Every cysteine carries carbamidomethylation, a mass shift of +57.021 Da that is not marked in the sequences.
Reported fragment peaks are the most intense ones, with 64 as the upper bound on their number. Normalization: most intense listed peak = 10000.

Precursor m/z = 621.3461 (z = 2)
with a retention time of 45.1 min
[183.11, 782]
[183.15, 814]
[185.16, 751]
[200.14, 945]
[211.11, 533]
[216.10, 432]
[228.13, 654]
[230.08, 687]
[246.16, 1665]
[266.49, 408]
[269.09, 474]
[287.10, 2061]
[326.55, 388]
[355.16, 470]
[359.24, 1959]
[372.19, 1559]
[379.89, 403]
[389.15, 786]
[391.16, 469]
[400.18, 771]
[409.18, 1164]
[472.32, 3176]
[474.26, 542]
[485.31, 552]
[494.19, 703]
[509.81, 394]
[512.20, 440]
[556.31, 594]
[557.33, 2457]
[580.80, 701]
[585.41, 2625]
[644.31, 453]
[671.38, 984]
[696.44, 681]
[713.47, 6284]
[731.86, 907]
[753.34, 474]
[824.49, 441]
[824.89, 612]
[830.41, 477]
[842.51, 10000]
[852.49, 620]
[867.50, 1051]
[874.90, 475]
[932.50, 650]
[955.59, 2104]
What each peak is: 246.16 is y2 +AR, 359.24 is y3 +L, 472.32 is y4 +L, 585.41 is y5 +L, 713.47 is y6 +Q, 842.51 is y7 +E, 955.59 is y8 +L, 287.10 is b3 +GDN, 400.18 is b4 +L, 696.44 is y6-NH3, 269.09 is b3-H2O, 512.20 is b5-NH3, 753.34 is b7-NH3, 372.19 is a4, 200.14 is internal NL-CO, 228.13 is internal NL, 230.08 is internal DN
Suggested sequence: GDNLEQLLLAR, confident, 99%
Modifications: none
Cleavages seen: 7 of 10
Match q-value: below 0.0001
Protein match: Protein CASP (CTHT_0067910, G0SGX5)
Stretches of unproven order: G1-N3, A10-R11

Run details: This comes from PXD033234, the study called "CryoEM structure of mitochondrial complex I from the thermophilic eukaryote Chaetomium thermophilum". The specimen is from Thermochaetoides thermophila. Conditions of this sample: material: purified mitochondrial complex I. Proteolysis: trypsin. Instrument = Orbitrap Fusion Lumos; fragmentation = HCD.